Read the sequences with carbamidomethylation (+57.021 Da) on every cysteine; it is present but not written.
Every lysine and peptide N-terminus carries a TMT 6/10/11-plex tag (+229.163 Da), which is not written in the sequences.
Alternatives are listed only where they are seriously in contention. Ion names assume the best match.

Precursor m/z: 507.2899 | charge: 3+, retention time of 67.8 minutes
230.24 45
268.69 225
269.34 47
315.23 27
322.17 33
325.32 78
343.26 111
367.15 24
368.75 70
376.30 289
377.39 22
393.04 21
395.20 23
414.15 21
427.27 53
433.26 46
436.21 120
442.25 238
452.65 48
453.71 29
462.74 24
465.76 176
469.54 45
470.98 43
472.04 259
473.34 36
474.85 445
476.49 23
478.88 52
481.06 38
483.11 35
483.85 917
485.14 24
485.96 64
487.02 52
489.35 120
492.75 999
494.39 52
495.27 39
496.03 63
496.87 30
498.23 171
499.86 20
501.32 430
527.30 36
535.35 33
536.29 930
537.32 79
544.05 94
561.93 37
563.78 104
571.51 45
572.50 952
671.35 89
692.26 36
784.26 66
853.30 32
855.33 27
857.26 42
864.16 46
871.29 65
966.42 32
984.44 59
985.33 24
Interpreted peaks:
* 376.30 = y1
* 536.29 = y2
* 268.69 = y2^2
* 474.85 = y6^2
* 473.34 = b3
* 436.21 = b7^2
* 984.44 = b8
* 492.75 = b8^2
* 465.76 = y6-H2O^2
* 483.85 = b8-H2O^2
* 563.78 = b9-H2O^2
* 572.50 = b4 or b9^2
* 501.32 = parent-H2O^3
* 377.39 = y1 iso1
* 537.32 = y2 iso1
* 985.33 = b8 iso1
Assignment: ATAVPDSLCK
Confidence in the match: almost certain
Chemical formula: C60[13C]8H116N14[15N]2O20S
Precursor error: -0.2 ppm
Backbone bonds with an ion: 5 of 9
Protein match: Ankyrin-2 (Ank2, Q8C8R3)
Position in protein: 3729-3738
Organism: Mus musculus
Observed mass: 1518.848 Da
Order not shown by the fragments: A1-A3, P5-S7

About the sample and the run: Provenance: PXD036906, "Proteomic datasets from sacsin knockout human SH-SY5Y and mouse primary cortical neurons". Taxon: Mus musculus. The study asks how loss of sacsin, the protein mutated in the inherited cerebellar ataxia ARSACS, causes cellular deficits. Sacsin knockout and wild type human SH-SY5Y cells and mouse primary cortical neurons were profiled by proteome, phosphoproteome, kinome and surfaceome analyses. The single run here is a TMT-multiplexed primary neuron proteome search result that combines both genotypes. Protease used: trypsin. Fragmentation technique: CID. The fragment scans are low resolution (about ±0.5 m/z).